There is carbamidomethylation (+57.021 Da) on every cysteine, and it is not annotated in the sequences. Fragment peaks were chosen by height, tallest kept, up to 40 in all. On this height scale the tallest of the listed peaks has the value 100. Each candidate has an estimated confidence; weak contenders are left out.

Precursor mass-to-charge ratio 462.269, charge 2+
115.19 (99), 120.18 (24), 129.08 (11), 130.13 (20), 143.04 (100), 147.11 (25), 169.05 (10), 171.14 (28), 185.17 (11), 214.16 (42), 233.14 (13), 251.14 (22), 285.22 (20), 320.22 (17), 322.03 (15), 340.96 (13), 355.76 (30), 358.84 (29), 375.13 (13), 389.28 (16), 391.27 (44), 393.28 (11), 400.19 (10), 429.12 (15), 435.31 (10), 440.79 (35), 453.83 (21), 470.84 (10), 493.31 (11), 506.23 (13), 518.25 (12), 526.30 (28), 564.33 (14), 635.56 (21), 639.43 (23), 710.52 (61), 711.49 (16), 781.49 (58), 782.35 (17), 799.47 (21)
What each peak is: y_1 +K 147.11; y_3 +LE 389.28; y_4 +H 526.30; y_5 +L 639.43; y_5(2+) 320.22; y_6 +A 710.52; y_6(2+) 355.76; y_7 +A 781.49; y_7(2+) 391.27; b_1 +[Carbamyl]-V 143.04; b_2 +A 214.16; b_3 +A 285.22; y_1-18 129.08; y_1-17 130.13; a_1 115.19; y_6 M+1 711.49; y_7 M+1 782.35
Match: [Carbamyl]-VAALHLEK
Confidence: 85%
Not ruled out: none
Formula: C41H70N12O12
Share of listed intensity explained: 62%
Cleavages seen: 6 of 7
Protein match: Adenosylhomocysteinase (ahcY, A9VYP7)
Protein positions: 430-437
Observed mass: 922.523 Da

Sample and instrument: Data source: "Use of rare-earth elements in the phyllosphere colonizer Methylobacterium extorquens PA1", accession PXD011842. The sample was obtained from Methylorubrum extorquens PA1. The sample: strain: PA1; material: bacterial cells. Proteolysis: trypsin. Which instrument and fragmentation? Orbitrap Fusion and HCD. Expect fragment mass errors of up to 0.5 m/z.